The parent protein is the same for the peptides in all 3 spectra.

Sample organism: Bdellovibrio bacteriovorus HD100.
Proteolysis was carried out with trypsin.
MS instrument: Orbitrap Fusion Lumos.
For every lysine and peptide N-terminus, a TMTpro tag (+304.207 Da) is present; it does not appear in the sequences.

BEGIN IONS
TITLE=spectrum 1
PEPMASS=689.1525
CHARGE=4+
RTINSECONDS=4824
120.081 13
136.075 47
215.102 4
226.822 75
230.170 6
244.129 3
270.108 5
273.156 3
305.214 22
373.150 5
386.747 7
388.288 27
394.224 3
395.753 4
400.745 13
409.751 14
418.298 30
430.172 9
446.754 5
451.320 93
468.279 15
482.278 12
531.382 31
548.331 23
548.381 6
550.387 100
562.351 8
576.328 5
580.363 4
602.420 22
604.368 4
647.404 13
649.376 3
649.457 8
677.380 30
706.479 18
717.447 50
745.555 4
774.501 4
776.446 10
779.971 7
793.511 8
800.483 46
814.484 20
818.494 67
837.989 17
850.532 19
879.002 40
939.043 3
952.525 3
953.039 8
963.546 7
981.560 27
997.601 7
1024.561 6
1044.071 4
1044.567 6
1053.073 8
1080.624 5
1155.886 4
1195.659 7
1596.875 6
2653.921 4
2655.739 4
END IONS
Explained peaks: 451.32 = y1 +K, 550.39 = y2 +V, 649.46 = y3 +V, 706.48 = y4 +G, 793.51 = y5 +S, 850.53 = y6 +G, 997.60 = y7 +F, 779.97 = y9^2 +KE, 418.30 = b1 +I, 531.38 = b2 +I, 602.42 = b3 +A, 717.45 = b4 +D, 818.49 = b5 +T, 981.56 = b6 +Y, 1080.62 = b7 +V, 1195.66 = b8 +D, 814.48 = b9^2 +K, 879.00 = b10^2 +E, 1024.56 = b13^2 +FGS, 1053.07 = b14^2 +G, 800.48 = b5-H2O, 963.55 = b6-H2O, 1044.07 = b14-H2O^2, 1044.57 = b14-NH3^2, 215.10 = internal-VD, 244.13 = internal-SGV, 562.35 = internal-KE, 647.40 = internal-VDK, 677.38 = internal-DKE, 776.45 = internal-VDKE, 120.08 = Imm-F, 136.08 = Imm-Y, 305.21 = intact tag
Likeliest peptide: IIADTYVDKEFGSGVVK
P(correct): 99%

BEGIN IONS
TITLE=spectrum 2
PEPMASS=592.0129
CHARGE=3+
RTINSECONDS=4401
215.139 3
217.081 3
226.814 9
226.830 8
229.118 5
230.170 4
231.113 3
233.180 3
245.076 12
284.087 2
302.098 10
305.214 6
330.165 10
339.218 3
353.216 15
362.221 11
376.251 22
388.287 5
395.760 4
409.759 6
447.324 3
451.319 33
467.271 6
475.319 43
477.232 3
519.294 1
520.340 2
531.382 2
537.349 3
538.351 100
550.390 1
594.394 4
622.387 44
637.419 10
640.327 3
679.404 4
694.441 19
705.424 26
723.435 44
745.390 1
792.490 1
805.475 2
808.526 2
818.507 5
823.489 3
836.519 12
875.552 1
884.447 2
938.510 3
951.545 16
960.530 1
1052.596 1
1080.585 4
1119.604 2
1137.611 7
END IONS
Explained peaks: 451.32 = y1 +K, 538.35 = y2 +S, 637.42 = y3 +V, 694.44 = y4 +G, 823.49 = y5 +E, 938.51 = y6 +D, 376.25 = b1 +A, 475.32 = b2 +V, 622.39 = b3 +F, 723.44 = b4 +T, 836.52 = b5 +L, 951.55 = b6 +D, 1080.59 = b7 +E, 1137.61 = b8 +G, 520.34 = y2-H2O, 805.48 = y5-H2O, 705.42 = b4-H2O, 818.51 = b5-H2O, 1119.60 = b8-H2O, 447.32 = a2, 594.39 = a3, 808.53 = a5, 1052.60 = a7, 215.14 = internal-TL, 217.08 = internal-DE-CO, 229.12 = internal-LD, 245.08 = internal-DE, 284.09 = internal-DEG-H2O, 302.10 = internal-DEG, 330.17 = internal-TLD, 477.23 = internal-FTLD, 305.21 = intact tag
Likeliest peptide: AVFTLDEGVSK
P(correct): 99%

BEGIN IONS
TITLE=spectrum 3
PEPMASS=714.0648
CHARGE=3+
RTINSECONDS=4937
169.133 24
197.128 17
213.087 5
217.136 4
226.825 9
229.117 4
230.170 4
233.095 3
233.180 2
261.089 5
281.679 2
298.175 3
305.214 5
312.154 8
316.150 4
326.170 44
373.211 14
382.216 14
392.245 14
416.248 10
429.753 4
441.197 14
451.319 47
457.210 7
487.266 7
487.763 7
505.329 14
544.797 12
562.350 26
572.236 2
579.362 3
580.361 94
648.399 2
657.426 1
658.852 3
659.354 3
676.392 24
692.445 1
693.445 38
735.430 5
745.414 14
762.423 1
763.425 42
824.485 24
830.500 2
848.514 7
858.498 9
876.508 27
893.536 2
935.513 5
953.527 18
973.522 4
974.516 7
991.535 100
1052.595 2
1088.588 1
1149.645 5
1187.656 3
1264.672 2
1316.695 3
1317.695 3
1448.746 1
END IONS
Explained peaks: 451.32 = y1 +K, 580.36 = y2 +E, 693.45 = y3 +I, 824.49 = y4 +M, 953.53 = y5 +E, 1052.60 = y6 +V, 1149.65 = y7 +P, 1264.67 = y8 +D, 392.25 = b1 +S, 505.33 = b2 +L, 562.35 = b3 +G, 676.39 = b4 +N, 763.43 = b5 +S, 876.51 = b6 +I, 991.54 = b7 +D, 1088.59 = b8 +P, 1187.66 = b9 +V, 1316.70 = b10 +E, 281.68 = y2-H2O^2, 935.51 = y5-H2O, 745.41 = b5-H2O, 858.50 = b6-H2O, 973.52 = b7-H2O, 974.52 = b7-NH3, 648.40 = a4, 735.43 = a5, 848.51 = a6, 169.13 = internal-PV-CO, 197.13 = internal-PV, 213.09 = internal-DP, 229.12 = internal-ID, 233.10 = internal-EM-CO, 261.09 = internal-EM, 312.15 = internal-DPV, 316.15 = internal-SID, 326.17 = internal-IDP, 441.20 = internal-DPVE, 457.21 = internal-PVEM, 305.21 = intact tag, 1317.70 = b10 isotope
Likeliest peptide: SLGNSIDPVEMIEK
P(correct): 99%

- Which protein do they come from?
  Valine--tRNA ligase (valS, Q6MQK8).

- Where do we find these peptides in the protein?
  AVFTLDEGVSK (146-156), IIADTYVDKEFGSGVVK (260-276), SLGNSIDPVEMIEK (531-544).

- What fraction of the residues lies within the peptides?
  5% (42 of 894 residues).